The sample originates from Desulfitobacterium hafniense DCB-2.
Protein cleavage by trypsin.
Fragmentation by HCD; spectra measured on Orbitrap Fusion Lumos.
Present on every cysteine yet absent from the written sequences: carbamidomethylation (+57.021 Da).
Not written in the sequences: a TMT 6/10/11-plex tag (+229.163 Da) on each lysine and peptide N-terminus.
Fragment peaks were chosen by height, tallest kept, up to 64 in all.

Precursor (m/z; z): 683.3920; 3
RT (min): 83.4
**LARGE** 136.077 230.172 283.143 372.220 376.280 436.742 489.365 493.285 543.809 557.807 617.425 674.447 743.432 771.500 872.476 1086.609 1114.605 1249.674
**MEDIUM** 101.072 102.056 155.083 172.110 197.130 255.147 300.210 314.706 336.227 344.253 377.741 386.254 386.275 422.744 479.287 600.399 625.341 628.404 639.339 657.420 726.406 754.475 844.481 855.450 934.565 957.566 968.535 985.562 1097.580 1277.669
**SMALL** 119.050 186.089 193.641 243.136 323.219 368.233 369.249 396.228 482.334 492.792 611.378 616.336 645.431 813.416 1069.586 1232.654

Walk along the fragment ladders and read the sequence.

With a charge of 3+, the precursor at m/z 683.3920 amounts to 2047.154 Da as a neutral molecule.

y ions in order from the C-terminus, measured from water plus a proton (19.018):
y1 376.280: +357.262 = K(+229.16)
y2 489.365: +113.085 = L/I
y3 617.425: +128.060 = Q
y4 674.447: +57.022 = G
y5 771.500: +97.053 = P
y6 934.565: +163.065 = Y
Whole peptide (MH+) minus the last y ion: 1113.60 = a gap that this step does not resolve

Reading from the N-terminal end, the b series starts at a proton (1.007):
b1 386.275: +385.268 = R with the terminal +229.16
b3 628.404: +242.129 = possibly E + L/I
b4 743.432: +115.028 = D
b5 872.476: +129.044 = E
b6 985.562: +113.086 = L/I
b7 1114.605: +129.043 = E
b8 1277.669: +163.064 = Y

Together the steps give R{242.129}DELEYPGQLK, with each open stretch written as its mass. Leu and Ile weigh the same, so both are written L.

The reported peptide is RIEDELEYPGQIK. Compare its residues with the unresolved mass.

The gap of 242.129 is IE, calculated 242.127.
Peptide mass: 2047.136 Da (calculated).

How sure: 99%
Fragment ions:
Q immonium: 101.072
E immonium: 102.056
Y immonium: 136.077
internal PG: 155.083
internal GQ: 186.089
b1^2: 193.641
intact tag: 230.172
internal IE: 243.136
internal PGQ: 283.143
b3^2: 314.706
b4^2: 372.220
y1: 376.280
y5-NH3^2: 377.741
y5^2: 386.254
b1: 386.275
internal PGQI: 396.228
b5^2: 436.742
b2-NH3: 482.334
y2: 489.365
b6^2: 493.285
b7^2: 557.807
b3-NH3: 611.378
y3: 617.425
b3: 628.404
b8^2: 639.339
y4-NH3: 657.420
y4: 674.447
b4-NH3: 726.406
b4: 743.432
y5-NH3: 754.475
y5: 771.500
a5: 844.481
b5-NH3: 855.450
b5: 872.476
y6: 934.565
a6: 957.566
b6-NH3: 968.535
b6: 985.562
a7: 1086.609
b7-NH3: 1097.580
b7: 1114.605
a8: 1249.674
b8: 1277.669